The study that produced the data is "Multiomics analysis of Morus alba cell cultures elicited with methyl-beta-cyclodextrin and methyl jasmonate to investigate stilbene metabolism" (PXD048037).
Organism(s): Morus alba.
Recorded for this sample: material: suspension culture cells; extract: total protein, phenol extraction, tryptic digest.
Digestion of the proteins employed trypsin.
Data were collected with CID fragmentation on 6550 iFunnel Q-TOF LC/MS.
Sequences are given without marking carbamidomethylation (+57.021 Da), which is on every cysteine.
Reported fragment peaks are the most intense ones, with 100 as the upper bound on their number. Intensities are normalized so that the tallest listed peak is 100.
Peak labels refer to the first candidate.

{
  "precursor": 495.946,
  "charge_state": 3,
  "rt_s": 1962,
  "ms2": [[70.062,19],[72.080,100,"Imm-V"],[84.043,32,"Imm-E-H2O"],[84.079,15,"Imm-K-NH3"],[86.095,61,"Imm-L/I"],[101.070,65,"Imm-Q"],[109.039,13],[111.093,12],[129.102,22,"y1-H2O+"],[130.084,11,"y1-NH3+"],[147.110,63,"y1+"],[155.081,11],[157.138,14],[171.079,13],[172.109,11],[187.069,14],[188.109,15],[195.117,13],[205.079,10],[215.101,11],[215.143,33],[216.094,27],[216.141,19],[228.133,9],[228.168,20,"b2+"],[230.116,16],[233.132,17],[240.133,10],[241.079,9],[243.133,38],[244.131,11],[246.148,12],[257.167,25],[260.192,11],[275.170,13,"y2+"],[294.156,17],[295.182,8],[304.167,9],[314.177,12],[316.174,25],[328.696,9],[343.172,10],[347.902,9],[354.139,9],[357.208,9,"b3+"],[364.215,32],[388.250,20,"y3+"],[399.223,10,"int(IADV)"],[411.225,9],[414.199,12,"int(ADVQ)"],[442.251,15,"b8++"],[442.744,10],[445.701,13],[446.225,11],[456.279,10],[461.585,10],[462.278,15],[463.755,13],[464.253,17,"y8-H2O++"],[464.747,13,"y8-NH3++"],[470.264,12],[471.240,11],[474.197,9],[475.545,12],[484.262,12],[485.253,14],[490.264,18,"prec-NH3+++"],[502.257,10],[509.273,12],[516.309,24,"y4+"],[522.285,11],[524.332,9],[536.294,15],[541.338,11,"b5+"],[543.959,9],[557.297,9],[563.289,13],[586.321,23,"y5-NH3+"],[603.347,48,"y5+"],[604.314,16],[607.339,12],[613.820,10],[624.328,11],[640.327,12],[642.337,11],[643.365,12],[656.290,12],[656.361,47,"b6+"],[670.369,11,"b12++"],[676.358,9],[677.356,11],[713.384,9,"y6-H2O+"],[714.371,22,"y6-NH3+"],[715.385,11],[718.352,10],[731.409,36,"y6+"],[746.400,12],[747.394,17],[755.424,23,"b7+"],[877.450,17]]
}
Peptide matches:
- VKEIADVQSQIQK, confident
Formula: C64H112N18O22 | Share of listed intensity explained: 44% | Bond coverage: 10 of 12 | Protein: 65-kDa microtubule-associated protein 1 (L484_012448, W9R8X5)